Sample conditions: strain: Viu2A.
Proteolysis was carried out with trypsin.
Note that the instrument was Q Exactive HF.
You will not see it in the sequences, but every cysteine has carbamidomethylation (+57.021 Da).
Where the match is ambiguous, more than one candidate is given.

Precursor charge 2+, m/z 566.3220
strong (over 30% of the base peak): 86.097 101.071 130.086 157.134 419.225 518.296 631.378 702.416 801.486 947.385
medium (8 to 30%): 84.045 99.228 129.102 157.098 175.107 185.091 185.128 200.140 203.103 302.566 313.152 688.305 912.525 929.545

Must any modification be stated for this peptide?
Nope.

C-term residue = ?
Lysine, i.e. K.

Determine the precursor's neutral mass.
Neutral mass: 1130.629 Da; formula: (m/z − 1.00728) × 2.

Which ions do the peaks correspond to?
y5: 419.225
y6: 518.296
y7: 631.378
y8: 702.416
y9: 801.486
y10: 929.545
b2: 203.103
y1-H2O: 129.102
y1-NH3: 130.086
y10-NH3: 912.525
b2-H2O: 185.091
b3-H2O: 313.152
a2: 175.107
internal VG: 157.098
internal AL-CO: 157.134
internal AL: 185.128
imm Q-NH3: 84.045
imm L/I: 86.097
imm Q: 101.071

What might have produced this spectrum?
TTQVALVGGTGK
Estimated confidence: 0.99
Close rivals: none close

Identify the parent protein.
4-hydroxy-tetrahydrodipicolinate reductase (dapB, A0A4Y4BDY4, Microbacterium maritypicum), residues 2 to 13.